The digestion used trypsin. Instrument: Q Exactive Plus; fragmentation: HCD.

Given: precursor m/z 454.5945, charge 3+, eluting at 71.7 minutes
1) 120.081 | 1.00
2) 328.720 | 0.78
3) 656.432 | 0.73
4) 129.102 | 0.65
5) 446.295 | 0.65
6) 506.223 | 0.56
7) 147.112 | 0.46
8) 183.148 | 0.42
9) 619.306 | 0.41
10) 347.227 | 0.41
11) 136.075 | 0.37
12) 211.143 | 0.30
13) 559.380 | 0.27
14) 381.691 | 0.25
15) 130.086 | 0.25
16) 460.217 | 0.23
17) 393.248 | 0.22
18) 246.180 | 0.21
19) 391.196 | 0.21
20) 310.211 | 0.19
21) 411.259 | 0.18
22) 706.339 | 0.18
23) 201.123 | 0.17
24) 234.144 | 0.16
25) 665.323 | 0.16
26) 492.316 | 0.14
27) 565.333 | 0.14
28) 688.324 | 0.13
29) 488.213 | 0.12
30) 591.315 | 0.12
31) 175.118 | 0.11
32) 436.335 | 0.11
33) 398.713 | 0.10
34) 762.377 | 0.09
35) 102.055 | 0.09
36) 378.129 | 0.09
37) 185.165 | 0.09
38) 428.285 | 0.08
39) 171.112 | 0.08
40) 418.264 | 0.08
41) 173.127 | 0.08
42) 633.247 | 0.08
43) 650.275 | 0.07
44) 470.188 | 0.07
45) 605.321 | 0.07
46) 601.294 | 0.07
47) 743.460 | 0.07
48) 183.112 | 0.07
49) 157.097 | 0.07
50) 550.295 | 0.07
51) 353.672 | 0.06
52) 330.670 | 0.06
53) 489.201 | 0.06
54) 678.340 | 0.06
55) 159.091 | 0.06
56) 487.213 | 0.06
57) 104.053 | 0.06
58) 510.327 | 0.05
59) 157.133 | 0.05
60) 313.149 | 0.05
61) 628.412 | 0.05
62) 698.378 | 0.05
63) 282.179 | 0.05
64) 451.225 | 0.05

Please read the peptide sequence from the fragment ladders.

A precursor at m/z 454.5945 with charge 3+ means a neutral mass of 1360.762 Da.

y series, C-terminal end first, starting from the mass of water plus a proton (19.018):
y1 147.112: +128.094 = K
y2 246.180: +99.068 = V
y3 347.227: +101.047 = T
y4 446.295: +99.068 = V
y5 559.380: +113.085 = L/I
y6 656.432: +97.052 = P
y7 743.460: +87.028 = S
The gap from the last y ion to the whole peptide (MH+) is 618.31, which corresponds to a gap of unknown composition

Start at 1.007 (a proton) and follow the b series from the N-terminus:
b(n) 391.196: +390.189 = a gap of unknown composition
b(n) 506.223: +115.027 = D
b(n) 619.306: +113.083 = L/I
b(n) 706.339: +87.033 = S

Partial sequence: <gap 390.189>DLSPLVTVK. L is written for L/I.

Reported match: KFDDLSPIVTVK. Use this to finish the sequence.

- KFD: calculated 390.190, observed 390.189
The whole peptide comes to 1360.760 Da, against 1360.762 measured.

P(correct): 99%
Fragment assignments:
147.112  y1
246.180  y2
347.227  y3
446.295  y4
559.380  y5
656.432  y6
328.720  y6++
743.460  y7
391.196  b3
506.223  b4
619.306  b5
706.339  b6
353.672  b6++
129.102  y1-H2O
130.086  y1-NH3
428.285  y4-H2O
488.213  b4-H2O
601.294  b5-H2O
688.324  b6-H2O
591.315  a5
678.340  a6
173.127  internal LS-CO
183.112  internal LS-H2O
183.148  internal PI-CO
201.123  internal LS
211.143  internal PI
310.211  internal PIV
378.129  internal FDD
411.259  internal LSPI
510.327  internal PIVTV
120.081  Imm-F
Probably co-isolated: KEDNYFFALSK/3 at m/z 454.56, with y2 234.144, y4 418.264, b4 487.213, y5 565.333, b5 650.275